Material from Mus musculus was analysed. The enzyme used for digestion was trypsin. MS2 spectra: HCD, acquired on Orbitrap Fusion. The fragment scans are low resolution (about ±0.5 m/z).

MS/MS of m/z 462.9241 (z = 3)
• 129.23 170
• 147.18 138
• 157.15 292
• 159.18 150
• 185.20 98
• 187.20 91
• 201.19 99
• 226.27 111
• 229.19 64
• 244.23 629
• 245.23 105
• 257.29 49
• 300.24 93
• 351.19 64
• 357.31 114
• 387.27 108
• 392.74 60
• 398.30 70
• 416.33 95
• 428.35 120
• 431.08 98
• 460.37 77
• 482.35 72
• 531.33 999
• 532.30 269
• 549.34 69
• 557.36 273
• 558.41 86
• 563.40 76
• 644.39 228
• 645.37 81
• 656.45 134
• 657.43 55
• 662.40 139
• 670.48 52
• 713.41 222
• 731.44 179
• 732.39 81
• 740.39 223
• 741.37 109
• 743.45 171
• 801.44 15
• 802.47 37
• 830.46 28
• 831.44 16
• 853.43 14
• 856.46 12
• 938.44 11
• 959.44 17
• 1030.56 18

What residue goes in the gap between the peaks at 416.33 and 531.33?
Subtraction gives 115.00, which matches the residue mass of aspartate (D) (115.03).

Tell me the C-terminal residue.
K (lysine).

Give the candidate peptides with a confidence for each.
1) RGTTDLSVEALPK [near certain]

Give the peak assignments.
129.23: a1 or y1-H2O; 147.18: y1; 226.27: y2-H2O; 244.23: y2; 357.31: y3; 398.30: b4-H2O; 416.33: b4; 428.35: y4; 531.33: b5; 532.30: b5+i; 557.36: y5; 558.41: y5+i; 563.40: b11-H2O(2+); 644.39: b6; 645.37: b6+i; 656.45: y6; 657.43: y6+i; 713.41: b7-H2O; 731.44: b7; 732.39: b7+i; 743.45: y7; 802.47: a8; 830.46: b8; 831.44: b8+i; 959.44: b9; 1030.56: b10

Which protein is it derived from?
ESF1 homolog (Esf1, Q3V1V3), residues 172 to 184.

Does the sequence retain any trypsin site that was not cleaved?
1 missed: after R1.